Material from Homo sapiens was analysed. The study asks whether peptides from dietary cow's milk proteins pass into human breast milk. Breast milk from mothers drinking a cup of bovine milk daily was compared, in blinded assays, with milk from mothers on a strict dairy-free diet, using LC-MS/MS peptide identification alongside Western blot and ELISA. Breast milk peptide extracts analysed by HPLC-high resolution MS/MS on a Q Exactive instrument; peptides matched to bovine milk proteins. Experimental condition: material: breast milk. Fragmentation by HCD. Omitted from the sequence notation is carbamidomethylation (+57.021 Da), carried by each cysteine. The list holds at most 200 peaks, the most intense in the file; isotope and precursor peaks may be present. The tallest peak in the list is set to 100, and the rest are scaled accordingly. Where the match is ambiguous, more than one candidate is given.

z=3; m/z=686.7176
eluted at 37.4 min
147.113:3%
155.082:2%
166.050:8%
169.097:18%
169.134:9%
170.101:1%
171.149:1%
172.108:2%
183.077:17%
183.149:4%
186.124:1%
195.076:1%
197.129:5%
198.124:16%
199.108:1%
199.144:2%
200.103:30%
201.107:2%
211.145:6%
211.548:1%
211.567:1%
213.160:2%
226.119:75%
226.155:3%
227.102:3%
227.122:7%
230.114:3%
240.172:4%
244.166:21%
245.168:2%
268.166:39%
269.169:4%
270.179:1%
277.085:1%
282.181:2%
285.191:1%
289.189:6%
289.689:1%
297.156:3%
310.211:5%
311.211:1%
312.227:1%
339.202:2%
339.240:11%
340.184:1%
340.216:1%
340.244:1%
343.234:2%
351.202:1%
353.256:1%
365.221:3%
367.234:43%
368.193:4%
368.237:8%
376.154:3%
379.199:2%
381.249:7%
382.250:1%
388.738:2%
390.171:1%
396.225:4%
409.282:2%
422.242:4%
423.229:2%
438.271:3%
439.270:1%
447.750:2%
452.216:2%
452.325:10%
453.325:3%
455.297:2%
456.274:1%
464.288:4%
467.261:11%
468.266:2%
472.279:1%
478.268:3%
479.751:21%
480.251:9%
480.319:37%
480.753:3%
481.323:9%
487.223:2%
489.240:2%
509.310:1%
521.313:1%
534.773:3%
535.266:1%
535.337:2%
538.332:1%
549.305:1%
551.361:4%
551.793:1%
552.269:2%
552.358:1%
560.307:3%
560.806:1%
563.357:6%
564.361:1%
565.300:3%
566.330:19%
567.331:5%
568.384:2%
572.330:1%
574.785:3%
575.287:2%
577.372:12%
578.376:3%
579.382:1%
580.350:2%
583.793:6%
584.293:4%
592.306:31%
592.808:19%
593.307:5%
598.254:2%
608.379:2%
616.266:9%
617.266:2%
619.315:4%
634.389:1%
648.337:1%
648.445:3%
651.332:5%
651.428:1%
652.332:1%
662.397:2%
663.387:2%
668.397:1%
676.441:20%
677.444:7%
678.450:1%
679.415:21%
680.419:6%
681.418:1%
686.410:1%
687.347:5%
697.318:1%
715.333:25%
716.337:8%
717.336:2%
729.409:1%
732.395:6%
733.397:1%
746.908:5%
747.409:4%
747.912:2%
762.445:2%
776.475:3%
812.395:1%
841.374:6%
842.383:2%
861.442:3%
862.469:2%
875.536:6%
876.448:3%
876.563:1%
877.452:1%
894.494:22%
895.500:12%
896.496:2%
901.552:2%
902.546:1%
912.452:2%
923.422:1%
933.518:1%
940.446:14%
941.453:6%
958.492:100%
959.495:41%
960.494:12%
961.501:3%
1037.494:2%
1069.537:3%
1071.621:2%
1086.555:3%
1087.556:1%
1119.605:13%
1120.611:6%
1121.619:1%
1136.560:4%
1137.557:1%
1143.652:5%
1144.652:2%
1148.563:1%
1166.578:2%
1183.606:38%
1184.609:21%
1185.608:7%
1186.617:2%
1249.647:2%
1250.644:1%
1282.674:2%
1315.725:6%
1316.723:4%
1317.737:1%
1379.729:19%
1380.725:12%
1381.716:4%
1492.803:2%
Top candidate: AQPAVVLPVPQPEIM[Oxidation]EVPK (very high)
Chemical formula: C94H156N22O27S | Calculated monoisotopic mass: 2057.1231 Da | Mass error: +3.8 ppm | Cleavages seen: 17 of 18 | Taxon: Homo sapiens | Precursor neutral mass: 2057.131 Da | Stretches of unproven order: A1-Q2
Peak annotations: {"958.492": "y8", "226.119": "int. QP", "367.234": "int. PAVV", "959.495": "y8 M+1", "268.166": "int. PAV", "1183.606": "y10", "480.319": "int. PAVVL", "592.306": "y10^2", "200.103": "b2", "715.333": "int. PEIM[Oxidation]EV", "894.494": "y8-CH4SO", "679.415": "b7", "1184.609": "y10 M+1", "479.751": "y8^2", "244.166": "y2", "566.330": "b6", "592.808": "y10^2 M+1", "1379.729": "y12", "169.097": "int. PA", "183.077": "b2-NH3", "198.124": "int. QP-CO", "1119.605": "y10-CH4SO", "577.372": "int. PAVVLP", "1380.725": "y12 M+1", "960.494": "y8 M+2", "895.500": "y8-CH4SO M+1", "467.261": "b5", "169.134": "int. PV-CO", "616.266": "int. PEIM[Oxidation]E", "480.251": "y8^2 M+1", "481.323": "int. PAVVL M+1", "368.237": "int. PAVV M+1", "716.337": "int. PEIM[Oxidation]EV M+1", "1185.608": "y10 M+2", "227.122": "int. QP M+1", "680.419": "b7 M+1", "211.145": "int. LP", "583.793": "y10-NH3^2", "1315.725": "y12-CH4SO", "732.395": "y6", "1120.611": "y10-CH4SO M+1", "875.536": "b9", "746.908": "y13^2", "197.129": "int. PV", "310.211": "int. VLP", "567.331": "b6 M+1", "593.307": "y10^2 M+2", "584.293": "y10-NH3^2 M+1", "368.193": "b4", "396.225": "int. QPAV", "269.169": "int. PAV M+1", "747.409": "y13^2 M+1", "422.242": "int. PVPQ", "1316.723": "y12-CH4SO M+1", "183.149": "int. LP-CO", "619.315": "y5", "480.753": "y8^2 M+2", "226.155": "y2-H2O", "776.475": "b8", "578.376": "int. PAVVLP M+1", "1086.555": "y9", "861.442": "y7", "227.102": "int. PE", "376.154": "int. M[Oxidation]EV", "565.300": "int. PQPEI", "147.113": "y1", "560.307": "y10-CH4SO^2", "534.773": "y9-H2O^2", "961.501": "y8 M+3", "297.156": "b3", "452.216": "int. PQPE", "487.223": "int. PEIM[Oxidation]", "468.266": "b5 M+1", "245.168": "y2 M+1", "896.496": "y8-CH4SO M+2", "1282.674": "y11", "199.144": "int. VV", "447.750": "y8-CH4SO^2", "213.160": "int. VL", "617.266": "int. PEIM[Oxidation]E M+1", "1186.617": "y10 M+3", "201.107": "b2 M+1", "1492.803": "y13", "409.282": "int. VVLP", "747.912": "y13^2 M+2", "172.108": "a2", "1166.578": "y10-NH3", "717.336": "int. PEIM[Oxidation]EV M+2", "343.234": "y3", "489.240": "int. IM[Oxidation]EV", "549.305": "b6-NH3", "439.270": "a5", "535.266": "y9-NH3^2", "733.397": "y6 M+1", "1121.619": "y10-CH4SO M+2", "170.101": "int. PA M+1", "668.397": "y6-CH4SO", "270.179": "int. AVV", "1317.737": "y12-CH4SO M+2", "681.418": "b7 M+2", "277.085": "int. M[Oxidation]E", "538.332": "a6", "311.211": "int. VLP M+1", "560.806": "y10-CH4SO^2 M+1", "579.382": "int. PAVVLP M+2", "171.149": "int. VV-CO", "1087.556": "y9 M+1", "390.171": "int. EIM[Oxidation]", "199.108": "int. PE-CO", "648.337": "int. PVPQPE", "472.279": "y4", "312.227": "int. VVL"}